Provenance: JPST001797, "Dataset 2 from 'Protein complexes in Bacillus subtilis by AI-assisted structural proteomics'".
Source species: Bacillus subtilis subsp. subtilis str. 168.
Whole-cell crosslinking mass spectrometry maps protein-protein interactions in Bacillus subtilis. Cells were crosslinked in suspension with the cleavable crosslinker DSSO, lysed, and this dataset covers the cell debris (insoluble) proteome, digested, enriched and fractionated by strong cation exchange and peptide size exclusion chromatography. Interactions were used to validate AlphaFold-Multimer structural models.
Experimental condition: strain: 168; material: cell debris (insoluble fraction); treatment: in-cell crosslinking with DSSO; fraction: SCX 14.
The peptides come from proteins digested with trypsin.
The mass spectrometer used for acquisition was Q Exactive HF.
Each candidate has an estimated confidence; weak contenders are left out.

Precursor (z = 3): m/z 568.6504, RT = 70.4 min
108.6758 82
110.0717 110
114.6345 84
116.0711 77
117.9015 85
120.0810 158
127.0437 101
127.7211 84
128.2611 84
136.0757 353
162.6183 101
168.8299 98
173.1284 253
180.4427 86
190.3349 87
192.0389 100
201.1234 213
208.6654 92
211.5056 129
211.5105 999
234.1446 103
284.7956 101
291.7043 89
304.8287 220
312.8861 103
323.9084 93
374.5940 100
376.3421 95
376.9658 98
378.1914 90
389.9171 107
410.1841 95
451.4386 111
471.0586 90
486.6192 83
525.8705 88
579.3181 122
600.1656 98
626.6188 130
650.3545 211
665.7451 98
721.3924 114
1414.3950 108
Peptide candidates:
1) TVVNLTGNALAAVVM(ox)SK | 90%
Cleavages seen: 5 of 16
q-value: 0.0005
Protein: Proton/sodium-glutamate symport protein (gltT, O07605)
Position in protein: 386-402
Neutral mass: 1702.929 Da
Matched peaks: {"234.1446": "y2", "579.3181": "y5", "650.3545": "y6", "721.3924": "y7", "201.1234": "b2", "173.1284": "a2"}